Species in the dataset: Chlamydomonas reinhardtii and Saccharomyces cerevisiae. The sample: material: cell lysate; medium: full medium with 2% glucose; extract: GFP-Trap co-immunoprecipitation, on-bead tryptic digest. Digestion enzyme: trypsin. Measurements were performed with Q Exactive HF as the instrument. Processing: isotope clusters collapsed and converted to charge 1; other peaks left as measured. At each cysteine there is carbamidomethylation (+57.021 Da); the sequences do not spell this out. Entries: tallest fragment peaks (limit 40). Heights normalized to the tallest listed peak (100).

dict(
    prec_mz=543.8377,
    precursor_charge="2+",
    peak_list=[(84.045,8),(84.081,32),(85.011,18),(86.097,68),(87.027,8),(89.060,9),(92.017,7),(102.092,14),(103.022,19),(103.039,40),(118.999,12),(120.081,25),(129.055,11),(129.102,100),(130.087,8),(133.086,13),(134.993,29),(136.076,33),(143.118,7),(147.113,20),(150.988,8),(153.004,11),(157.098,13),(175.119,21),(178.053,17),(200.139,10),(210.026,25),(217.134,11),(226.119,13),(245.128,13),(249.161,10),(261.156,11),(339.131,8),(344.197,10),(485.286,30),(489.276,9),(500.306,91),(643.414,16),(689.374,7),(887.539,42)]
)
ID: KAPFVVALNK, 0.90
Precursor error: +1.0 ppm
Bonds covered: 4 of 9
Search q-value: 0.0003
Observed mass: 1085.661 Da
Interpreted peaks: 147.113 = y1, 261.156 = y2, 643.414 = y6, 887.539 = y8, 200.139 = b2, 129.102 = y1-H2O, 130.087 = y1-NH3, 344.197 = int PFV, 84.081 = Imm-K-NH3, 86.097 = Imm-L/I, 120.081 = Imm-F